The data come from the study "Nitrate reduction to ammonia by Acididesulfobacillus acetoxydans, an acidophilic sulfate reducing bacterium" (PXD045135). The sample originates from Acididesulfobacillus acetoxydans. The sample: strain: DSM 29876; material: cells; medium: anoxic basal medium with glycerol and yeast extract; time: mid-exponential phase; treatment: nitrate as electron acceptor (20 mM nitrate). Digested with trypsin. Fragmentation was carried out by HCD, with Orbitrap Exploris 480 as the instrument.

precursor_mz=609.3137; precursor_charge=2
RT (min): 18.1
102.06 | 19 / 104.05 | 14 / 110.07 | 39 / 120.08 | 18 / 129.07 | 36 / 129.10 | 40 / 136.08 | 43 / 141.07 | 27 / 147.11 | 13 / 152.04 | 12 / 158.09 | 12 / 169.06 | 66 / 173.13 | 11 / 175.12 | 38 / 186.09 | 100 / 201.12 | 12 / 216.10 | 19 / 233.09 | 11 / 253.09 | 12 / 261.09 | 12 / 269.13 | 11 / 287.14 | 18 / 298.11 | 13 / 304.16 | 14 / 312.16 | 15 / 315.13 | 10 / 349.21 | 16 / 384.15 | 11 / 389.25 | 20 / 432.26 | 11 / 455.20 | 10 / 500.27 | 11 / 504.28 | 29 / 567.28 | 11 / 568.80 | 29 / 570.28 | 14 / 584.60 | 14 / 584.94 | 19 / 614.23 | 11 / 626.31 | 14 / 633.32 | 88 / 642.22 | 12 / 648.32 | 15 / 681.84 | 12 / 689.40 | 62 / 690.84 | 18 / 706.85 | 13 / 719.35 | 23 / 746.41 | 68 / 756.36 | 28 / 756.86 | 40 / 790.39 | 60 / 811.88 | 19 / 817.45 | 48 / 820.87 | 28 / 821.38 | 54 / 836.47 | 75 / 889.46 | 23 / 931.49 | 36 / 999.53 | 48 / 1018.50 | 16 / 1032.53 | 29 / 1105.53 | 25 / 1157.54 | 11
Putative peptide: ANTNAIEDTLR [99%]
Modifications: none
Calculated monoisotopic mass: 1216.6048 Da
Matched intensity: 35%
Protein match: HTH-type transcriptional regulator HexR (DEACI_3357, A0A8S0W4Y4)
Taxon: Acididesulfobacillus acetoxydans
Observed mass: 1216.613 Da
Peaks accounted for:
102.06	immonium E
158.09	a2
169.06	b2-NH3
175.12	y1
186.09	b2
269.13	b3-H2O
287.14	b3
384.15	b4-NH3
389.25	y3
455.20	b5-NH3
504.28	y4
633.32	y5
746.41	y6
817.45	y7
931.49	y8
1032.53	y9
Likely co-fragmented peptide: ISEVAANVMER/2 at m/z 609.81, with b2 201.12, y2 304.16, y5 648.32, y6 719.35, y7 790.39, y8 889.46, y9 1018.50, y10 1105.53